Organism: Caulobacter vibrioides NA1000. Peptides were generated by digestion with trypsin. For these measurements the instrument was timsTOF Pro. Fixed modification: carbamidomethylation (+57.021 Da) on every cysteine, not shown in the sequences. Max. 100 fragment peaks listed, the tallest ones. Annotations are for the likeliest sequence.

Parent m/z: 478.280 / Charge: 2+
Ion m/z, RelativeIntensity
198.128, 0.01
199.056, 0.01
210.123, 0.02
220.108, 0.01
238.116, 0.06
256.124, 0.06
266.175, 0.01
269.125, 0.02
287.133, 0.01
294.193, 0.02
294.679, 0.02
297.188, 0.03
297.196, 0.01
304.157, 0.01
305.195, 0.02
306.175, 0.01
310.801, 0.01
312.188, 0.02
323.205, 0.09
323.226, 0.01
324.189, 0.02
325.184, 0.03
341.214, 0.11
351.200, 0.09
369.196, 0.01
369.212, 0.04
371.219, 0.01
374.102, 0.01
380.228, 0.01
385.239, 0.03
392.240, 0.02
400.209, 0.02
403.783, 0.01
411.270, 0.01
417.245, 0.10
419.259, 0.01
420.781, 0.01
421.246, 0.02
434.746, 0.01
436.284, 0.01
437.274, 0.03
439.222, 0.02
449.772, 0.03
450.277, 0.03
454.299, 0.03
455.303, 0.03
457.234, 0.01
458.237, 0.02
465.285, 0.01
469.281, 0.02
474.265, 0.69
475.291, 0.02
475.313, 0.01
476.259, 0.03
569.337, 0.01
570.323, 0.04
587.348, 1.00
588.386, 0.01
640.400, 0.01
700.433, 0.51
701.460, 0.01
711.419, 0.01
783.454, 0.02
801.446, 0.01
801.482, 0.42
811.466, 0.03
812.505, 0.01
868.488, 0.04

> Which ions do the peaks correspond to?
* 304.157 = y2
* 417.245 = y3
* 474.265 = y4
* 587.348 = y5
* 700.433 = y6
* 801.482 = y7
* 449.772 = y8++
* 256.124 = b3
* 369.212 = b4
* 287.133 = y2-NH3
* 457.234 = y4-NH3
* 569.337 = y5-H2O
* 570.323 = y5-NH3
* 392.240 = y7-H2O++
* 238.116 = b3-H2O
* 351.200 = b4-H2O
* 341.214 = a4
* 469.281 = prec-H2O++
* 450.277 = y8++ M+1

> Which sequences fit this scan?
GPTIIGLER [very strong]